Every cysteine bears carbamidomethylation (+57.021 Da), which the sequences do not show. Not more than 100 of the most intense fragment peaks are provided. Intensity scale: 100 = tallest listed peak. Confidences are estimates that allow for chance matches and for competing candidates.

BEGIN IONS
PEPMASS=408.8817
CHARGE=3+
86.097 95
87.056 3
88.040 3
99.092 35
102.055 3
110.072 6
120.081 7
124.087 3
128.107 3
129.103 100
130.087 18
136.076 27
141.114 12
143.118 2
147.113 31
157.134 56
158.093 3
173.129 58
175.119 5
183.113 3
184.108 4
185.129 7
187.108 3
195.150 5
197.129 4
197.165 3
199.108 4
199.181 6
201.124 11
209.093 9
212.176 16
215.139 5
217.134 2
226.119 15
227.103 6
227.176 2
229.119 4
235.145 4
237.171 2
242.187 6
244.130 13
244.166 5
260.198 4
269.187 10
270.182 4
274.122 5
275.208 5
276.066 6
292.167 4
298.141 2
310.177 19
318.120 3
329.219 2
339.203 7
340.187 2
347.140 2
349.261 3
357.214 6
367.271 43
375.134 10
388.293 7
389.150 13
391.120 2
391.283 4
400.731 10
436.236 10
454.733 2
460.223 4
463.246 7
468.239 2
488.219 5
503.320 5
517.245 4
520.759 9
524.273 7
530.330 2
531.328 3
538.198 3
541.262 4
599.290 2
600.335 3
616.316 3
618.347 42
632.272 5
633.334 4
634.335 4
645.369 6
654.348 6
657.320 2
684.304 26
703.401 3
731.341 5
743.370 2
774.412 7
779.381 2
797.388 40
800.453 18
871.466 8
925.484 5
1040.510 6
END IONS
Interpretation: AIDKLCDVYK
Certainty: near certain
Other contenders: none found
Modified residues: only the fixed ones; Molecular formula: C54H89N13O17S; Monoisotopic mass: 1223.6220 Da; Mass error: +1.0 ppm
Ions assigned: {"86.097": "imm L/I", "88.040": "imm D", "129.103": "y1-H2O", "130.087": "y1-NH3", "136.076": "imm Y", "147.113": "y1", "157.134": "a2", "185.129": "b2", "292.167": "y2-H2O", "310.177": "y2", "357.214": "int IDK", "375.134": "int CDV", "389.150": "int LCD", "454.733": "y7-NH3++", "463.246": "y7++", "488.219": "int LCDV", "517.245": "int DKLC", "520.759": "y8++", "524.273": "y4", "538.198": "int CDVY", "684.304": "y5", "779.381": "y6-H2O", "797.388": "y6", "925.484": "y7", "1040.510": "y8"}

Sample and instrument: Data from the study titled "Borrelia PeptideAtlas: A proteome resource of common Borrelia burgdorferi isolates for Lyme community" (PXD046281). The sample derives from Borreliella burgdorferi.